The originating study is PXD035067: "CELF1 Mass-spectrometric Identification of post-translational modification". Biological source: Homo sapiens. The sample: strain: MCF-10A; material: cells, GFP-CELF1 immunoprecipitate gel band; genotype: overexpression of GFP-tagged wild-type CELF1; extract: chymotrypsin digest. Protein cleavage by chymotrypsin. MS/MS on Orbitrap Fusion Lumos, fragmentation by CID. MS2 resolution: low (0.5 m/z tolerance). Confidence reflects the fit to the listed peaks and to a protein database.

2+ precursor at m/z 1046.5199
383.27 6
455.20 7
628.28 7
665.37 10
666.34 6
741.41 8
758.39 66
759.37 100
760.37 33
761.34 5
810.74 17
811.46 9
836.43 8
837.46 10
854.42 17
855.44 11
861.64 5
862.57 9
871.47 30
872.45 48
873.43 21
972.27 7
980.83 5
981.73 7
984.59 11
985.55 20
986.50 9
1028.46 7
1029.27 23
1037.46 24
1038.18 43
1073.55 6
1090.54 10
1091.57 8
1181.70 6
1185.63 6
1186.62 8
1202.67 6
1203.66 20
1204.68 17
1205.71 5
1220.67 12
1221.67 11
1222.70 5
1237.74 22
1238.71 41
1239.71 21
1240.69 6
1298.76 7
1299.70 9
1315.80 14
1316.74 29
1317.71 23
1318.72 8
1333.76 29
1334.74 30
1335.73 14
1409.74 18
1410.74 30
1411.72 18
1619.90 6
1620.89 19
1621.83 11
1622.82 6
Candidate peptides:
1. QQNTPIGDGPVLLPDN(deam)HYL, 85%
Elemental formula: C93H142N24O31 | Precursor mass error: -1.0 ppm | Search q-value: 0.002 | Protein's organism: Aequorea victoria | Order taken from the database: Q1-N3, P5-I6, G7-D8, P10-V11, P14-L19
Fragment assignments:
383.27 6 ?
455.20 7 b4-NH3
628.28 7 ?
665.37 10 b6-NH3
666.34 6 ?
741.41 8 y6-H2O
758.39 66 ?
759.37 100 y6
760.37 33 y6 isotope
761.34 5 ?
810.74 17 ?
811.46 9 ?
836.43 8 b8-H2O
837.46 10 b8-NH3
854.42 17 b8
855.44 11 ?
861.64 5 y16^2+
862.57 9 ?
871.47 30 ?
872.45 48 y7
873.43 21 y7 isotope
972.27 7 ?
980.83 5 ?
981.73 7 ?
984.59 11 ?
985.55 20 y8
986.50 9 y8 isotope
1028.46 7 ?
1029.27 23 ?
1037.46 24 p-H2O^2+
1038.18 43 ?
1073.55 6 ?
1090.54 10 b11-NH3
1091.57 8 b11-NH3 isotope
1181.70 6 y10
1185.63 6 ?
1186.62 8 ?
1202.67 6 b12-H2O
1203.66 20 b12-NH3
1204.68 17 b12-NH3 isotope
1205.71 5 ?
1220.67 12 b12
1221.67 11 ?
1222.70 5 ?
1237.74 22 ?
1238.71 41 y11
1239.71 21 y11 isotope
1240.69 6 ?
1298.76 7 ?
1299.70 9 ?
1315.80 14 b13-H2O
1316.74 29 b13-NH3
1317.71 23 b13-NH3 isotope
1318.72 8 ?
1333.76 29 b13
1334.74 30 b13 isotope
1335.73 14 ?
1409.74 18 ?
1410.74 30 y13
1411.72 18 y13 isotope
1619.90 6 ?
1620.89 19 y15
1621.83 11 y15 isotope
1622.82 6 ?